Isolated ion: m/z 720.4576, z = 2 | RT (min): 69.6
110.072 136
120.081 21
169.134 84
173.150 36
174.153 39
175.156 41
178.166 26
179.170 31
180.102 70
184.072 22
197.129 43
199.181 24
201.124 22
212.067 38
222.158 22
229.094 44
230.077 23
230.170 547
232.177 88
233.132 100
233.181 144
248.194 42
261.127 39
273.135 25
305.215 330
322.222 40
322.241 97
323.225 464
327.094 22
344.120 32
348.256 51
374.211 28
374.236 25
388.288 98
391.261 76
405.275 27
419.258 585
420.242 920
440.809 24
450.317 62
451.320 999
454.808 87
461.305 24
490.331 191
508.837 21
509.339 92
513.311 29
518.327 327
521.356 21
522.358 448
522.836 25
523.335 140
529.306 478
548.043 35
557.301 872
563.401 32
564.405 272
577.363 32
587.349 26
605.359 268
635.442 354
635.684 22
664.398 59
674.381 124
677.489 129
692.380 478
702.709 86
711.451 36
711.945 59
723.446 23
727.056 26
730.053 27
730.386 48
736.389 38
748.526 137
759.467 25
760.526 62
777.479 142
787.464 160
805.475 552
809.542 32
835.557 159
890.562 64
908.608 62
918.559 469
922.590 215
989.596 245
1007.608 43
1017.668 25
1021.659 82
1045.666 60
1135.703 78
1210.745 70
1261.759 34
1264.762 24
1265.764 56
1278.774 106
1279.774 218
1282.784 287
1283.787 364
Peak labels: 451.320 y1 +K(+304.21), 522.358 y2 +A, 635.442 y3 +L, 748.526 y4 +L, 835.557 y5 +S, 922.590 y6 +S, 1021.659 y7 +V, 419.258 b1 +(+304.21)-N, 518.327 b2 +V, 605.359 b3 +S, 805.475 b5 +SL, 918.559 b6 +L, 989.596 b7 +A, 587.349 b3-H2O, 674.381 b4-H2O, 787.464 b5-H2O, 391.261 a1, 490.331 a2, 577.363 a3, 777.479 a5, 890.562 a6, 711.451 p-H2O²⁺, 711.945 p-NH3²⁺, 201.124 SL internal, 305.215 tag ion
Match: (+304.21)-NVSSLLAK(+304.21) (0.99)
Formula: C52[13C]14H116N12[15N]4O18
Mass error: +0.1 ppm
Explained intensity: 43%
Bonds covered: 7 of 7
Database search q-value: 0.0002
Source protein: Phosphatidylinositol 4-phosphate 3-kinase C2 domain-containing subunit alpha (PIK3C2A, O00443)
Location: 294-301
Protein's organism: Homo sapiens
Precursor neutral mass: 1438.901 Da
Order not fixed by the main ion series: none

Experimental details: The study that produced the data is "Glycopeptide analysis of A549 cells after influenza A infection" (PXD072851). The sample: organism: Homo sapiens; influenza A virus; strain: A549; material: cells; fraction: F13. Protein cleavage by trypsin. Dissociation method: HCD.